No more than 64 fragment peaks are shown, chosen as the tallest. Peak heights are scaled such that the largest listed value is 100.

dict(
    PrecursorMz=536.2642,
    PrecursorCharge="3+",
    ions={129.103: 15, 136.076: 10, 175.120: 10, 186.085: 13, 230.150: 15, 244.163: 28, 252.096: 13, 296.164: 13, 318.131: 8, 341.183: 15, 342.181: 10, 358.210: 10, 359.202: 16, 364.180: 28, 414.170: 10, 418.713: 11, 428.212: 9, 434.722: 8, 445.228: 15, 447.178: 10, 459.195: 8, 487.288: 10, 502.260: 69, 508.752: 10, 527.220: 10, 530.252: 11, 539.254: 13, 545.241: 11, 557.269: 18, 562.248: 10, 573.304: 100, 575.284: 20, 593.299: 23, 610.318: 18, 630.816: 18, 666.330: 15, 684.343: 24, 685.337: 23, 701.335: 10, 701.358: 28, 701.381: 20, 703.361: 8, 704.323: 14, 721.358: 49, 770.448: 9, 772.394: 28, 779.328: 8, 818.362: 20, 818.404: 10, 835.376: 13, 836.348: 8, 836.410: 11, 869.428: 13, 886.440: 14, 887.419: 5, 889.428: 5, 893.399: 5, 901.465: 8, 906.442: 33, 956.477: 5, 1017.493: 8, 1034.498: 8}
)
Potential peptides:
* KTESFQNAQAGSNPK (confidence 0.99)
Modified residues: none | Elemental formula: C67H107N21O25 | Monoisotopic mass: 1605.7747 Da | Mass error: -2.4 ppm | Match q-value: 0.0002
Peaks accounted for: 129.103 is y1-18, 230.150 is b2, 244.163 is y2, 318.131 is TES internal, 341.183 is b3-18, 342.181 is y7-18^2, 358.210 is y3, 428.212 is b4-18, 434.722 is y9-18^2, 502.260 is y5, 508.752 is b9-18^2, 530.252 is prec-18^3, 573.304 is y6, 575.284 is b5-18, 593.299 is b5, 684.343 is y7-17, 701.358 is y7, 704.323 is b6-17, 721.358 is b6, 772.394 is y8, 818.362 is b7-17, 869.428 is y9-17, 886.440 is y9, 906.442 is b8, 1034.498 is b9

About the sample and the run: Sampled organism(s): Homo sapiens. Sample details: material: induced pluripotent stem cells; strain: 32R1-P32. For digestion, trypsin was used. Acquisition instrument: TripleTOF 5600.